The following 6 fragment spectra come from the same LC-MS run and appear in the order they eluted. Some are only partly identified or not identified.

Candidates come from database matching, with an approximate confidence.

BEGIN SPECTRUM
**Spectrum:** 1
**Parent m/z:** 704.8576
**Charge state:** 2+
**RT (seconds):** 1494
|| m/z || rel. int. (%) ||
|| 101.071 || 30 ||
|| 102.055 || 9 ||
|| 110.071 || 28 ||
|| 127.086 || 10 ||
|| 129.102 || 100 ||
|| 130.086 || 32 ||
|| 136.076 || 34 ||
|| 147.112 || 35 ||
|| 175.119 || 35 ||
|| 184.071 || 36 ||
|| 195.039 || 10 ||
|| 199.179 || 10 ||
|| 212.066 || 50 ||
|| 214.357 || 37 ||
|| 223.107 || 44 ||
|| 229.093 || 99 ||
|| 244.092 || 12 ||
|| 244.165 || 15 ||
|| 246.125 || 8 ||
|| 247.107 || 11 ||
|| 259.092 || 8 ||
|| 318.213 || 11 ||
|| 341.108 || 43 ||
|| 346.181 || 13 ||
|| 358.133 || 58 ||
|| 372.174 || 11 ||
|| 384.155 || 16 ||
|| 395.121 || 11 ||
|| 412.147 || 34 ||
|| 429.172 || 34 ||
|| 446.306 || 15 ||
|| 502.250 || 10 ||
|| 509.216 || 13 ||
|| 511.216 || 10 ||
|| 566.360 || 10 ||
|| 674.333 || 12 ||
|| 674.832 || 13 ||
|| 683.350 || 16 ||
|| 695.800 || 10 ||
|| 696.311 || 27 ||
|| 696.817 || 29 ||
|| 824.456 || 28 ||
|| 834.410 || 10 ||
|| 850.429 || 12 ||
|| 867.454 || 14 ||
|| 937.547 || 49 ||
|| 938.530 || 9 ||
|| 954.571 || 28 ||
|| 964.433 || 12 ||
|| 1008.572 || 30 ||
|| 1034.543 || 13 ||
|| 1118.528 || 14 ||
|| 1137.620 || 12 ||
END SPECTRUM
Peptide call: NNEALEEYKK[Carbamyl]K, probability 0.85
Elemental formula: C60H97N17O22 | Bond coverage: 7 of 10 | Neutral mass: 1407.701 Da | Stretches of unproven order: E6-Y8
Annotation:
147.11	y1
318.21	y2
446.31	y3
867.45	y6
229.09	b2
358.13	b3
429.17	b4
129.10	y1-H2O
130.09	y1-NH3
850.43	y6-NH3
1034.54	y8-NH3
212.07	b2-NH3
341.11	b3-NH3
412.15	b4-NH3
372.17	int. LEE
102.06	Imm-E
136.08	Imm-Y

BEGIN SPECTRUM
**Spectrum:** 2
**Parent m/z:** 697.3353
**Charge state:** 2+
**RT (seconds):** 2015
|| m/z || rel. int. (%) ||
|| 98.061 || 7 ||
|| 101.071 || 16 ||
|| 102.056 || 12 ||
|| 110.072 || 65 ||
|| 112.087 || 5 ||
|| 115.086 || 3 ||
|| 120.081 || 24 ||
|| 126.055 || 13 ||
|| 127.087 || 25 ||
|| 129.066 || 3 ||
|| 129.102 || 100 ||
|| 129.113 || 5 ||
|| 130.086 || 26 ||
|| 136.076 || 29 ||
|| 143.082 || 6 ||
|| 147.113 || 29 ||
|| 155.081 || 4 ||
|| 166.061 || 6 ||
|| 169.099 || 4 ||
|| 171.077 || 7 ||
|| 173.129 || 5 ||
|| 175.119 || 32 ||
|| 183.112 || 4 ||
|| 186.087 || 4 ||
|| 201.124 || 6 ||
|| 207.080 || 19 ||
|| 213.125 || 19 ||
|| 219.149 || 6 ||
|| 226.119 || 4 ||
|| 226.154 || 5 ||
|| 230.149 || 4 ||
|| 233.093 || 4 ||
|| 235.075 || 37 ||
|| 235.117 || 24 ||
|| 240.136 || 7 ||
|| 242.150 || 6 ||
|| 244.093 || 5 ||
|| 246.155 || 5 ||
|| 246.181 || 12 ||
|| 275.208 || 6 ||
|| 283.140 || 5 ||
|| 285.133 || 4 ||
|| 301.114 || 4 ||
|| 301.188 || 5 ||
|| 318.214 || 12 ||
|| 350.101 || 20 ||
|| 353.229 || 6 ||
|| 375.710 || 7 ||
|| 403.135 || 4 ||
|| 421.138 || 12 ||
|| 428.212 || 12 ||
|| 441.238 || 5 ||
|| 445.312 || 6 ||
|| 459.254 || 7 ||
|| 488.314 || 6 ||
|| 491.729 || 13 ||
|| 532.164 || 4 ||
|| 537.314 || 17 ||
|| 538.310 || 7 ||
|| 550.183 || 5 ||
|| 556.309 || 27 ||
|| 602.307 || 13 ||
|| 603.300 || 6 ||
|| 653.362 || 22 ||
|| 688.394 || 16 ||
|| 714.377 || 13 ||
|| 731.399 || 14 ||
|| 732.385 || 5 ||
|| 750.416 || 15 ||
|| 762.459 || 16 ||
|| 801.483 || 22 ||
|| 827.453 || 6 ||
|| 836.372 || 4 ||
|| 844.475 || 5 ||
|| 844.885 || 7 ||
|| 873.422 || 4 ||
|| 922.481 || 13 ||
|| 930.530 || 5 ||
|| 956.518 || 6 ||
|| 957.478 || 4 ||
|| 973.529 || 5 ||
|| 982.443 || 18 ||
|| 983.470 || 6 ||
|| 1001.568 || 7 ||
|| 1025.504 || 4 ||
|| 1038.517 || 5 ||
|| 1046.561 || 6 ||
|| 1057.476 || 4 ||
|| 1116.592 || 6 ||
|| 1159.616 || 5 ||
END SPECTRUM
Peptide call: M[Oxidation]SDAEINEGLK[Carbamyl]K, probability 0.85
Elemental formula: C56H96N16O23S | Bond coverage: 8 of 11 | Neutral mass: 1392.656 Da | Stretches of unproven order: M1-S2, N7-E8, G9-L10
Annotation:
147.11	y1
318.21	y2
488.31	y4
731.40	y6
844.48	y7
973.53	y8
235.08	b2
350.10	b3
421.14	b4
550.18	b5
129.10	y1-H2O
130.09	y1-NH3
301.19	y2-NH3
714.38	y6-NH3
827.45	y7-NH3
956.52	y8-NH3
171.08	b2-CH4SO
532.16	b5-H2O
207.08	a2
301.11	int. NEG
428.21	int. AEIN
102.06	Imm-E

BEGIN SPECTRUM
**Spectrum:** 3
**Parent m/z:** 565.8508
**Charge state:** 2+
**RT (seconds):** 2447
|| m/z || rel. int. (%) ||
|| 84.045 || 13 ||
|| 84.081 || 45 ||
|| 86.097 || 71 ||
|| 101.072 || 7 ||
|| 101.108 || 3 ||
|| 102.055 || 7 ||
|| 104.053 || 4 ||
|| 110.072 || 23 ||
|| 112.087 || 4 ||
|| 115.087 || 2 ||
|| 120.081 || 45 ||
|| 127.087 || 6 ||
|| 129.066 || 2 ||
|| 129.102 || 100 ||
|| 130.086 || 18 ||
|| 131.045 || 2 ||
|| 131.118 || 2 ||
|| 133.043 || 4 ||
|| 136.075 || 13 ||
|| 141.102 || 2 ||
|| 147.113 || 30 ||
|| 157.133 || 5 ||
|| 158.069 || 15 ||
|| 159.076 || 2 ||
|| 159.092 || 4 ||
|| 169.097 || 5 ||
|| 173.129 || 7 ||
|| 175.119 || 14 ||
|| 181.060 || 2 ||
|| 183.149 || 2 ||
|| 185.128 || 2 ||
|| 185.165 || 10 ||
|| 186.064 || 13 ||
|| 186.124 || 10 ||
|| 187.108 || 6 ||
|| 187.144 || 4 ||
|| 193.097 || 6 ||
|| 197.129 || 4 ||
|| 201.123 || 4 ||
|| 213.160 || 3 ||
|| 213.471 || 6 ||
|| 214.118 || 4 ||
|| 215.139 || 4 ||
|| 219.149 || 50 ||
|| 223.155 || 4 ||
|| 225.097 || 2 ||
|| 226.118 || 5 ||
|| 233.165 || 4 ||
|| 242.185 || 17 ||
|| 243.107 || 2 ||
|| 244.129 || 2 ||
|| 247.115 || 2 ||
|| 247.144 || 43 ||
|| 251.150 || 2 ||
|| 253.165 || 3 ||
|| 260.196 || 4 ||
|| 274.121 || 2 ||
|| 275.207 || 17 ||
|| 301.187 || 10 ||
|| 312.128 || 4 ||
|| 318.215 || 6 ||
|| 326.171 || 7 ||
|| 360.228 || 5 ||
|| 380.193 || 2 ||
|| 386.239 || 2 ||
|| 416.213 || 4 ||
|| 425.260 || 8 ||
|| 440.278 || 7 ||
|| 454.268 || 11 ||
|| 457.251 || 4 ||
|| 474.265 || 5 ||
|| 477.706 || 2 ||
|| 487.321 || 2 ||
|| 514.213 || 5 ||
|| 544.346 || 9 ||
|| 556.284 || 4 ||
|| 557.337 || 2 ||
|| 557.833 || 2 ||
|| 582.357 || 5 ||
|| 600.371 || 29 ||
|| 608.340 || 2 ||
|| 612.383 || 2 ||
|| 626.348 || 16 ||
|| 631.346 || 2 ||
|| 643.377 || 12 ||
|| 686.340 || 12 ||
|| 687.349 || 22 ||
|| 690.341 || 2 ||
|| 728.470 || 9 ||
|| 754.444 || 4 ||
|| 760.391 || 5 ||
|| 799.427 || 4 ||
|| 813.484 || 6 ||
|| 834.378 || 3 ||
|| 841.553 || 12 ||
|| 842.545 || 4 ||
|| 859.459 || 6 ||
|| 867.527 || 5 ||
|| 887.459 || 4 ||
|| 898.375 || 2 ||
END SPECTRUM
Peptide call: FVIKPIDK[Carbamyl]K, probability 0.85
Elemental formula: C54H91N13O13 | Bond coverage: 5 of 8 | Neutral mass: 1129.687 Da | Stretches of unproven order: F1-V2, P5-D7
Annotation:
147.11	y1
318.22	y2
643.38	y5
386.24	y6++
247.14	b2
360.23	b3
813.48	b7
129.10	y1-H2O
130.09	y1-NH3
301.19	y2-NH3
416.21	y3-NH3
626.35	y5-NH3
754.44	y6-NH3
867.53	y7-NH3
219.15	a2
557.34	precursor-NH3++
326.17	int. PID
454.27	int. KPID
84.08	Imm-K-NH3
86.10	Imm-L/I
101.11	Imm-K
120.08	Imm-F

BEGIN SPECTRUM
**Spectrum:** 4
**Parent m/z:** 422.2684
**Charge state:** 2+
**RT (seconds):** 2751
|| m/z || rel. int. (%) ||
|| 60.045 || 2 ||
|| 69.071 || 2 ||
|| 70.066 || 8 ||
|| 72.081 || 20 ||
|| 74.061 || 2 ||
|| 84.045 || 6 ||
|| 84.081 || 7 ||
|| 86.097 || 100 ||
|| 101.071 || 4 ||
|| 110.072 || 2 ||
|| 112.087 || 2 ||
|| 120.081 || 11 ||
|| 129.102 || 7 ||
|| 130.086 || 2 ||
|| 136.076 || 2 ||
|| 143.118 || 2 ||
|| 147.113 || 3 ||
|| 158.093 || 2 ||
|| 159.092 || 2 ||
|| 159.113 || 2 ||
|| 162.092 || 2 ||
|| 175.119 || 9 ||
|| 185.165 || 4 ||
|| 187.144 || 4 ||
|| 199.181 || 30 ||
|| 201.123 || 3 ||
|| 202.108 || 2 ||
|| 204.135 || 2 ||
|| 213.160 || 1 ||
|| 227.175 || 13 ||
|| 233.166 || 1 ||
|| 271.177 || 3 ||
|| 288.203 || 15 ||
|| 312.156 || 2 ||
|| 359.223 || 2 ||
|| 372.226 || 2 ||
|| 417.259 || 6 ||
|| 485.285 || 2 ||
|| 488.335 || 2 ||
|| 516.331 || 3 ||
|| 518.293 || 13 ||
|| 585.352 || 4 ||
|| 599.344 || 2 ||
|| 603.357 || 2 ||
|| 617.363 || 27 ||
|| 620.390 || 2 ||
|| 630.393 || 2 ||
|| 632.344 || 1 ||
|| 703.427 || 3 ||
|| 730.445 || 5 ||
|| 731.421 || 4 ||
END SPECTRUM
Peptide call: ILVTEIR, probability 0.80
Neutral mass: 842.522 Da
Annotation:
175.12	y1
288.20	y2
518.29	y4
617.36	y5
730.45	y6
227.18	b2
158.09	y1-NH3
271.18	y2-NH3
199.18	a2
185.17	int. LV-CO
201.12	int. VT
213.16	int. LV
72.08	Imm-V
74.06	Imm-T
84.05	Imm-E-H2O
86.10	Imm-L/I
112.09	Imm-R-NH3

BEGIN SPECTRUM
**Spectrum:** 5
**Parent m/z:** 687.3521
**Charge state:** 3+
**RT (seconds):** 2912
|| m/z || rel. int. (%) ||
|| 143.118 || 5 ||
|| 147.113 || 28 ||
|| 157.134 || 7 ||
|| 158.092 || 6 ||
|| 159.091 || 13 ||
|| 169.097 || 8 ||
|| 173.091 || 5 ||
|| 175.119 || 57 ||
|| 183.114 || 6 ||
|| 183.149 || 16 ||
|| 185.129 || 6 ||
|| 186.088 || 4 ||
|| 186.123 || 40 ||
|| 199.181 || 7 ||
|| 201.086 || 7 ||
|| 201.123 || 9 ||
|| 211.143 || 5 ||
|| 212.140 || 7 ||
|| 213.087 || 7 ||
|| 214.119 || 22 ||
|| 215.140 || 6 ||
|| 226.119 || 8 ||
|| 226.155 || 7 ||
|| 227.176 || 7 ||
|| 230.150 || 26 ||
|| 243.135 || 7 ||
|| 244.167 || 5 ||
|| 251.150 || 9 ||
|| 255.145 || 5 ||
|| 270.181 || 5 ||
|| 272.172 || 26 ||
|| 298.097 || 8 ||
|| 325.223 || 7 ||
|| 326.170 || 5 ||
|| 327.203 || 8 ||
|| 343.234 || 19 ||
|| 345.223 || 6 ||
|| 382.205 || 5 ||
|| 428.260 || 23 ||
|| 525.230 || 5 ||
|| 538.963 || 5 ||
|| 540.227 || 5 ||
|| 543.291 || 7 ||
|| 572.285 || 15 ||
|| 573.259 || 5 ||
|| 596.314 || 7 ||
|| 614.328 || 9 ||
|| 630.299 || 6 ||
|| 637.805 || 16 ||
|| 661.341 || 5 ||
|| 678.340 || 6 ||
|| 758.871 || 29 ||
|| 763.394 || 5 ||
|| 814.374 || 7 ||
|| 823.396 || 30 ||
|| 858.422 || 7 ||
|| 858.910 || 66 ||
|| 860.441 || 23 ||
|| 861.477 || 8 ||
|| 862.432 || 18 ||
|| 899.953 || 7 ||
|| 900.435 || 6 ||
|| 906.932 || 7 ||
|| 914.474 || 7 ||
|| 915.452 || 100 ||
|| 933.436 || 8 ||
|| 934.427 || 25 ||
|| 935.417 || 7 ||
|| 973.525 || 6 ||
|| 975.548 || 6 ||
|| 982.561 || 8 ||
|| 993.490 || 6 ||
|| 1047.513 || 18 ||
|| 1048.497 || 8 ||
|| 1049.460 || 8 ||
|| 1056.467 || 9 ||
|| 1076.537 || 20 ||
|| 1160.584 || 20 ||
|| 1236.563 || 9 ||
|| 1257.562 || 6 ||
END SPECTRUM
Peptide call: TKLAELENELQESNERR isolated at M+1, probability 0.99
Elemental formula: C84H143N27O33 | Bond coverage: 7 of 16 | Neutral mass: 2059.034 Da (M+1 peak) | Stretches of unproven order: T1-K2, L6-E7, N8-E12, S13-R16
Annotation:
175.12	y1
661.34	y5
637.81	y10++
758.87	y12++
823.40	y13++
858.91	y14++
915.45	y15++
230.15	b2
343.23	b3
158.09	y1-NH3
900.44	y7-H2O
906.93	y15-NH3++
212.14	b2-H2O
325.22	b3-H2O

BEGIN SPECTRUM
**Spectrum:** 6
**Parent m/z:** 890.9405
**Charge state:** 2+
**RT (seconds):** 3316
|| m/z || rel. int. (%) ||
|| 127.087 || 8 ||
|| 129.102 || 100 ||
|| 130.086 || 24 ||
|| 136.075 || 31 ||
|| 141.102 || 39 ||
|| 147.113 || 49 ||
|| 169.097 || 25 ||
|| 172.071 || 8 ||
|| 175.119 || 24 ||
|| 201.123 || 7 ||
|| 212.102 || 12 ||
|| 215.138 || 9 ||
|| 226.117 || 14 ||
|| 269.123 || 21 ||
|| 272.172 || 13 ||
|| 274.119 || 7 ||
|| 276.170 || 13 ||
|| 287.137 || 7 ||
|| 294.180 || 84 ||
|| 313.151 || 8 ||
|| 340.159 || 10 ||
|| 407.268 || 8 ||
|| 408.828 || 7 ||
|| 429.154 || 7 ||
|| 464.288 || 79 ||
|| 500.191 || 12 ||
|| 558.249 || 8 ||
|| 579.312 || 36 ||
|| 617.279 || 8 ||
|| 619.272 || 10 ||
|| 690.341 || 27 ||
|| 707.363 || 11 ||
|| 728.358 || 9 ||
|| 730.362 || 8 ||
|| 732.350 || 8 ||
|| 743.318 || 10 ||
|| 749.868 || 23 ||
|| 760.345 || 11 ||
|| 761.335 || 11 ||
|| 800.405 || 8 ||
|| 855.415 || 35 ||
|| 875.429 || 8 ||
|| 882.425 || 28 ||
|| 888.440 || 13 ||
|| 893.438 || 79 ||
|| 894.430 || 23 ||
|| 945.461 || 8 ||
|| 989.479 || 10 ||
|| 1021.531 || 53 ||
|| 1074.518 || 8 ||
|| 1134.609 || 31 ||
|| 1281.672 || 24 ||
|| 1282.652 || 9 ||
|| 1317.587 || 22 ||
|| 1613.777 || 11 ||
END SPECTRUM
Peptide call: APNGC[Carbamidomethyl]FLKGEQN[Deamidated]GLFK, probability 0.99
Elemental formula: C79H121N21O24S | Bond coverage: 15 of 15 | Neutral mass: 1779.866 Da | Stretches of unproven order: none
Annotation:
147.11	y1
294.18	y2
407.27	y3
464.29	y4
579.31	y5
707.36	y6
893.44	y8
1021.53	y9
1134.61	y10
1281.67	y11
749.87	y13++
855.42	y15++
169.10	b2
340.16	b4
500.19	b5
760.35	b7
888.44	b8
945.46	b9
1074.52	b10
1317.59	b12
129.10	y1-H2O
130.09	y1-NH3
276.17	y2-H2O
690.34	y6-NH3
875.43	y8-H2O
743.32	b7-NH3
141.10	a2
732.35	a7
882.43	precursor-NH3++
172.07	int. NG
212.10	int. PN
269.12	int. PNG
429.15	int. PNGC[Carbamidomethyl]

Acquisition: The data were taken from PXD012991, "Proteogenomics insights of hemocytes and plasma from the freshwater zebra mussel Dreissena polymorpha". Sample origin: Dreissena polymorpha. Proteogenomic study of zebra mussel hemolymph combining RNA-seq-derived protein databases with shotgun proteomics to discover immune proteins in hemocytes and plasma. Four hemolymph-derived protein samples were analysed. The digestion used trypsin. Tandem mass spectra were obtained on Q Exactive.